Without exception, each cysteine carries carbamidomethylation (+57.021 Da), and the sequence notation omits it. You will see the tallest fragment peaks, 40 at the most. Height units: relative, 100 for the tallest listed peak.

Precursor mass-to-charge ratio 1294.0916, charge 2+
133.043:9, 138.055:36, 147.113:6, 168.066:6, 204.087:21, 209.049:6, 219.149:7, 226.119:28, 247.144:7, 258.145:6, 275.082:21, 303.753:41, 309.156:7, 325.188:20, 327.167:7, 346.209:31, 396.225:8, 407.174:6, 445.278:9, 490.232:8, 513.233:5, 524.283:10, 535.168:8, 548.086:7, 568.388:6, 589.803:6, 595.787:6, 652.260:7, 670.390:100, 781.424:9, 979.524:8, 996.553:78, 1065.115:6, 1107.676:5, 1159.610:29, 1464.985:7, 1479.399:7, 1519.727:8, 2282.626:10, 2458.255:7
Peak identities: y6 (670.390), y9 (996.553), y3 (346.209), y10 (1159.610), int(QP) (226.119), int(CN) (275.082), int(PQV) (325.188), int(PQVAQ) (524.283), y7-NH3 (781.424), immonium C(cam) (133.043), y4 (445.278), int(YPTQ) (490.232), int(CNME) (535.168), int(PQVA) (396.225), y9-NH3 (979.524), b5 (652.260), b2 (247.144), int(PTQ) (327.167), a2 (219.149), int(PTQ-H2O) (309.156), y1 (147.113), y2-NH3 (258.145), b3 (407.174)
Likeliest peptide: VFCNMETGETCVYPTQPQVAQK
Confidence: good
Modified residues: only the fixed ones; Molecular formula: C110H171N29O37S3; Error: +5.2 ppm; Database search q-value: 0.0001; Source protein: Collagen type I alpha 1 chain (COL1A1, A0A9L0RB71); Position in protein: 1280-1301; Species: Equus caballus; Residues the ladder does not order: V1-F2, N4-M5, E6-V12, P14-Q16, P17-Q18, A20-Q21

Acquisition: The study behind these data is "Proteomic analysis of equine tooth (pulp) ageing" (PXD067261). Sample origin: Equus caballus. Digest: trypsin. The mass spectrometer was Q Exactive HF.